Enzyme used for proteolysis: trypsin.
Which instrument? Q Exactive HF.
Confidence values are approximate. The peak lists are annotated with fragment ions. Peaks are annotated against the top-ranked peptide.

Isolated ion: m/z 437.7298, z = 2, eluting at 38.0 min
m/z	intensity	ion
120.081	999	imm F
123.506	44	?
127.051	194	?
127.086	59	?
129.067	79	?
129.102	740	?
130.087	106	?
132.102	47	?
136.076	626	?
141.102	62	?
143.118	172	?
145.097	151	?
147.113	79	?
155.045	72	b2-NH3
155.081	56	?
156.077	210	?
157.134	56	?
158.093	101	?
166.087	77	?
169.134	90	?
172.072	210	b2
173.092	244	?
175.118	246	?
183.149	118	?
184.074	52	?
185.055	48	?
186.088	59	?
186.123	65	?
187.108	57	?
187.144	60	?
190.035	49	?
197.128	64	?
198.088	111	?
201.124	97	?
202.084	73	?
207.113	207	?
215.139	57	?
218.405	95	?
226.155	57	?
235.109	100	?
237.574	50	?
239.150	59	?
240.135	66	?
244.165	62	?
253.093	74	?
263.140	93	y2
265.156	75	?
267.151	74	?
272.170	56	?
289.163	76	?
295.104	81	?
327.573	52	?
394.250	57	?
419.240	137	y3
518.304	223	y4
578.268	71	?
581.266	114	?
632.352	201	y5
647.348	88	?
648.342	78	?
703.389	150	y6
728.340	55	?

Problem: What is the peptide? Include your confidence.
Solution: GNANVRFP
Probability: 99%

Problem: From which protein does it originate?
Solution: Class I hydrophobin 1 (rodA, P41746, Aspergillus fumigatus), residues 35 to 42 (not unique: other genes encoding it, 7).

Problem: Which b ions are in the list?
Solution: b2.

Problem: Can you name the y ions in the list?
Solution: y2, y3, y4, y5 and y6.

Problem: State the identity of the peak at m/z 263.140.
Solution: m/z 263.140 corresponds to y2, i.e. the last 2 residues (FP), charge 1+.